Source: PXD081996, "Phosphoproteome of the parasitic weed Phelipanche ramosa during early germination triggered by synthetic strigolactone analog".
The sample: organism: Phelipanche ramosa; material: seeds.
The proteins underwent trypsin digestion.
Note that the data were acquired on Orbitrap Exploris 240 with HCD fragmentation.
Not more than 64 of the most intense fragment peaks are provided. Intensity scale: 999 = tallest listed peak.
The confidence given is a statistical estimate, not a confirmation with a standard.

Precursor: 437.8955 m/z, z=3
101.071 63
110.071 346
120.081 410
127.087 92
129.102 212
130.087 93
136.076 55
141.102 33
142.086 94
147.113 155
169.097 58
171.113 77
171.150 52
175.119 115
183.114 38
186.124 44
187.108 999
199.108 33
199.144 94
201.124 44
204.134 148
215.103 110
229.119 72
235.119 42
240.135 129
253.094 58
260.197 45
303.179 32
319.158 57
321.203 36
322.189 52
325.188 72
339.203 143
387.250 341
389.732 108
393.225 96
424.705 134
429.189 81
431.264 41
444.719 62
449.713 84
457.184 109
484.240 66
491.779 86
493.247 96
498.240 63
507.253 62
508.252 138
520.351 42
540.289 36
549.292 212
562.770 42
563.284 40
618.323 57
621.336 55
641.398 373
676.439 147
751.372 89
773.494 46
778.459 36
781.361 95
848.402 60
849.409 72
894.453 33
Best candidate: DVDGFHPLNIGK
Reliability: 0.99
Formula: C59H90N16O18
Explained intensity: 53%
Cleavages seen: 7 of 11
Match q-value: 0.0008
Measured neutral mass: 1310.665 Da
Explained peaks:
101.071 63 ?
110.071 346 H immonium
120.081 410 F immonium
127.087 92 ?
129.102 212 y1-H2O
130.087 93 y1-NH3
136.076 55 ?
141.102 33 ?
142.086 94 ?
147.113 155 y1
169.097 58 ?
171.113 77 int. IG
171.150 52 ?
175.119 115 ?
183.114 38 ?
186.124 44 y2-H2O
187.108 999 a2
199.108 33 ?
199.144 94 ?
201.124 44 ?
204.134 148 y2
215.103 110 b2
229.119 72 ?
235.119 42 int. HP
240.135 129 ?
253.094 58 ?
260.197 45 ?
303.179 32 ?
319.158 57 ?
321.203 36 y6^2
322.189 52 ?
325.188 72 int. PLN
339.203 143 ?
387.250 341 ?
389.732 108 y7^2
393.225 96 ?
424.705 134 ?
429.189 81 ?
431.264 41 y4
444.719 62 ?
449.713 84 ?
457.184 109 int. DGFH
484.240 66 ?
491.779 86 y9^2
493.247 96 ?
498.240 63 ?
507.253 62 ?
508.252 138 ?
520.351 42 ?
540.289 36 y10-H2O^2
549.292 212 y10^2
562.770 42 ?
563.284 40 ?
618.323 57 ?
621.336 55 ?
641.398 373 y6
676.439 147 ?
751.372 89 ?
773.494 46 ?
778.459 36 y7
781.361 95 ?
848.402 60 ?
849.409 72 ?
894.453 33 ?